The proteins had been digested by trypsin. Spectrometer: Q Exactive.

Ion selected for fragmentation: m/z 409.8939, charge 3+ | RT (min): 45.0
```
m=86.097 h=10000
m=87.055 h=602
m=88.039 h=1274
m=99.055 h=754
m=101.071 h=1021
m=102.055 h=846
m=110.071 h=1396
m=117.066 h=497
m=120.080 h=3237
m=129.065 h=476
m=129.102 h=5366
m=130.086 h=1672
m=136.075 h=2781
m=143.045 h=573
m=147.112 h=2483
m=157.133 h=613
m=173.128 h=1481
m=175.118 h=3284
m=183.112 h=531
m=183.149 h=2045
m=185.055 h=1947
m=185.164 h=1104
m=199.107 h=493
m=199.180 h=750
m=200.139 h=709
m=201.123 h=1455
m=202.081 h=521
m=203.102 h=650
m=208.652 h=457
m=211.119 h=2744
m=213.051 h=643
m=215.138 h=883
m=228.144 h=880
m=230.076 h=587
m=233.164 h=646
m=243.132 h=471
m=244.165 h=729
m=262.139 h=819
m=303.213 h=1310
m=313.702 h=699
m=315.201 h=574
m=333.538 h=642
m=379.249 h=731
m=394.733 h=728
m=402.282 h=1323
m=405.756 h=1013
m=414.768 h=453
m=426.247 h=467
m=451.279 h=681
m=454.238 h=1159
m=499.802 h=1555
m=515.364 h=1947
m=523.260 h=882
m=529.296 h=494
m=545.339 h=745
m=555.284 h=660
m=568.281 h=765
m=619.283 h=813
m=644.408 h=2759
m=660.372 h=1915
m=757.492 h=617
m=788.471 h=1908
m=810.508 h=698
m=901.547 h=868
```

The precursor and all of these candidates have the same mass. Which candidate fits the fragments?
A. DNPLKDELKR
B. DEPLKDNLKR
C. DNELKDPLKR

A fits best. Matching b and y ions: 10 for A, 3 for B and 5 for C.

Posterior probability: 0.99
Fragment assignments:
immonium L/I	86.097
y1	175.118
y5	660.372
y8^2	499.802
y2	303.213
a1	88.039
y7	901.547
immonium E	102.055
y4	545.339
y6^2	394.733
y3-NH3^2	200.139
y7^2	451.279
b2-NH3	213.051
y8^3	333.538
immonium N	87.055
b2	230.076
a2	202.081
y3^2	208.652